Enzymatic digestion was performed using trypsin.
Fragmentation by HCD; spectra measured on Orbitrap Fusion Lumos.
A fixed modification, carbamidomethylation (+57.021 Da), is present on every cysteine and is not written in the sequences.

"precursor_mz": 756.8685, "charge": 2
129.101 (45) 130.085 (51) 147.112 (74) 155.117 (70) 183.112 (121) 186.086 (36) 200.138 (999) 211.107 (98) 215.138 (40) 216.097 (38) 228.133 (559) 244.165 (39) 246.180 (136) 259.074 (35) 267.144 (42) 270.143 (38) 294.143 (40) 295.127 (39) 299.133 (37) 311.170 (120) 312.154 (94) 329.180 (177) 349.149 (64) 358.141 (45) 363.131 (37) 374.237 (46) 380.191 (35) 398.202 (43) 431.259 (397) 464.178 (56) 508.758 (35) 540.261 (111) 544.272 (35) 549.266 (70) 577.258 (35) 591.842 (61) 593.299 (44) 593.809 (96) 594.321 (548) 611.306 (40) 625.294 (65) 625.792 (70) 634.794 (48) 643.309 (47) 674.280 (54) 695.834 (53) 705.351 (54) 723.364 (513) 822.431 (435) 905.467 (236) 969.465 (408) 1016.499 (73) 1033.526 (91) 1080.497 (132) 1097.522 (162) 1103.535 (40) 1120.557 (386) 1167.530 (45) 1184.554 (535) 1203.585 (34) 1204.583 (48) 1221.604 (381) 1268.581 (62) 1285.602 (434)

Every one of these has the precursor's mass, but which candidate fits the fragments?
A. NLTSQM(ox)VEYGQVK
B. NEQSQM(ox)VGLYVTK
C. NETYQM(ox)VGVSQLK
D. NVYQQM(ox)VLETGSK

A: NLTSQM(ox)VEYGQVK.

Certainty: very strong, 99%
Peak assignments: 147.11: y1, 246.18: y2, 374.24: y3, 431.26: y4, 594.32: y5, 723.36: y6, 822.43: y7, 969.47: y8, 1097.52: y9, 549.27: y9++, 1184.55: y10, 1285.60: y11, 643.31: y11++, 228.13: b2, 329.18: b3, 544.27: b5, 129.10: y1-H2O, 130.09: y1-NH3, 705.35: y6-H2O, 905.47: y8-CH4SO, 1033.53: y9-CH4SO, 1080.50: y9-NH3, 540.26: y9-H2O++, 1120.56: y10-CH4SO, 1167.53: y10-NH3, 1221.60: y11-CH4SO, 1268.58: y11-NH3, 611.31: y11-CH4SO++, 634.79: y11-NH3++, 211.11: b2-NH3, 311.17: b3-H2O, 312.15: b3-NH3, 398.20: b4-H2O, 674.28: b6-NH3, 200.14: a2, 186.09: internal GQ, 215.14: internal LT, 216.10: internal SQ, 349.15: internal YGQ, 363.13: internal SQM(ox), 464.18: internal TSQM(ox)